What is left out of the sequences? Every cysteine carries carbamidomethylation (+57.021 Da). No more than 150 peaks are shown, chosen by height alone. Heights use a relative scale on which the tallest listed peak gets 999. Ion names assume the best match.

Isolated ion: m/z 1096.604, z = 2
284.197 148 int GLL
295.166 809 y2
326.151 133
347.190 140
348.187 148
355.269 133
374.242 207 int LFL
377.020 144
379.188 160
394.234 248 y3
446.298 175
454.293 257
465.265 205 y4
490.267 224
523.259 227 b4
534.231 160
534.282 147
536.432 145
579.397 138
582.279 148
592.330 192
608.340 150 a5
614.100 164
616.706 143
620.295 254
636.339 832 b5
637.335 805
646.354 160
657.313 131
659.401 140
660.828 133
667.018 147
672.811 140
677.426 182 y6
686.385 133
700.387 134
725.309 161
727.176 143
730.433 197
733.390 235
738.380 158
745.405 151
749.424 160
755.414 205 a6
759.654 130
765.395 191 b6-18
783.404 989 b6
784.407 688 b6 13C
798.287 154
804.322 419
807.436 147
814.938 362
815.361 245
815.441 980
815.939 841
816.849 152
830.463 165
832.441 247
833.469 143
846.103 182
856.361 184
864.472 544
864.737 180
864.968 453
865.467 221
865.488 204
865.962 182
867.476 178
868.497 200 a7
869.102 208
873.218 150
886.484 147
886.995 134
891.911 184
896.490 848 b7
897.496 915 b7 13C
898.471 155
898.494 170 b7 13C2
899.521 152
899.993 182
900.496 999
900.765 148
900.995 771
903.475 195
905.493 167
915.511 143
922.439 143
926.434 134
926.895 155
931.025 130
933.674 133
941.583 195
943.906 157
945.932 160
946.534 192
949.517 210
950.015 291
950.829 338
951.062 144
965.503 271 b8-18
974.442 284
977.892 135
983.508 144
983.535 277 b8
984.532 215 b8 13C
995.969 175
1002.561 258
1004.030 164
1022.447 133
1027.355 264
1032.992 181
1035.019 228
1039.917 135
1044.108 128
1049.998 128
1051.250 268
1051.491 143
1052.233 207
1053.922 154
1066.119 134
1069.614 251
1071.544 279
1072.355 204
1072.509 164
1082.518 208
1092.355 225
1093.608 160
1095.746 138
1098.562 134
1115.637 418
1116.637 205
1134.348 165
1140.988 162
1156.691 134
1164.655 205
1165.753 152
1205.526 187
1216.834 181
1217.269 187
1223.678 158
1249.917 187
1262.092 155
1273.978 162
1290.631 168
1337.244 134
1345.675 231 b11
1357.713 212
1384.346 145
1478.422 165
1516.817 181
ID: LFFDLFLSSFQGLLVAVLY, near certain, 99%
Elemental formula: C111H162N20O26 | Calculated mass: 2191.1969 Da | Intensity explained: 23% | Bond coverage: 10 of 18 | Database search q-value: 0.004 | Species: Homo sapiens

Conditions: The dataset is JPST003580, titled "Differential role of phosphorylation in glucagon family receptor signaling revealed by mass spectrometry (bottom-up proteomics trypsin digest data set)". Sample: Homo sapiens. Sample conditions: strain: FreeStyle 293-F; material: cells; treatment: vehicle (DMSO); time: 10 min. The peptides come from proteins digested with trypsin.